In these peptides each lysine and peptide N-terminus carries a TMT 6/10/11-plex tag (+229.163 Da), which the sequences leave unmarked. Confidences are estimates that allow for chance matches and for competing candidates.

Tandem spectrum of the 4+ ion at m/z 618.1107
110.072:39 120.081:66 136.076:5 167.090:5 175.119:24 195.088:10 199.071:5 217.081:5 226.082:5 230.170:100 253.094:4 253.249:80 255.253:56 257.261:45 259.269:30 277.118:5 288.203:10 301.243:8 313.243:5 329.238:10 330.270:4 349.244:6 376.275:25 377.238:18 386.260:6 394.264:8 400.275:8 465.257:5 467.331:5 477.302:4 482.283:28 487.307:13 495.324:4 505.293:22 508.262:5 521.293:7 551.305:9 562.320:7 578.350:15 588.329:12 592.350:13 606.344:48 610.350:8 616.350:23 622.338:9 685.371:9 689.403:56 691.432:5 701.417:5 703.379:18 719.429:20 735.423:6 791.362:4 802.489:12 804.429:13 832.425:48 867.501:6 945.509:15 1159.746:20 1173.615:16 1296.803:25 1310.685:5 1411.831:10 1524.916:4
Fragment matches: 376.275 -> y1 +K, 592.350 -> y3 +SE, 689.403 -> y4 +P, 802.489 -> y5 +L, 1159.746 -> y6 +K, 1296.803 -> y7 +H, 1411.831 -> y8 +D, 1524.916 -> y9 +L, 329.238 -> b1 +V, 400.275 -> b2 +A, 487.307 -> b3 +S, 616.350 -> b4 +E, 703.379 -> b5 +S, 832.425 -> b6 +E, 945.509 -> b7 +L, 1173.615 -> b9 +LD, 1310.685 -> b10 +H, 685.371 -> b5-18, 301.243 -> a1, 804.429 -> a6, 610.350 -> DHK internal, 110.072 -> Imm-H, 230.170 -> whole tag
Best match: VASESELLDHKLPSEK - firm
Mods: only the fixed ones; Molecular formula: C101[13C]12H188N23[15N]3O34; Mass error: +1.7 ppm; Intensity explained: 44%; Bond coverage: 14 of 15; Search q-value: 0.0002; Source protein: Serpin domain-containing protein (KIW84_051541, A0A9D4WMC9); Species: Pisum sativum; Precursor neutral mass: 2468.414 Da

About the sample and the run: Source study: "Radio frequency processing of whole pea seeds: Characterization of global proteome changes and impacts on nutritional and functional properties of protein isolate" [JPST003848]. Sample source (organism): Lathyrus oleraceus subsp. oleraceus. Sample conditions: material: seed protein isolate. Digestion of the proteins employed trypsin. MS/MS acquired on Q Exactive.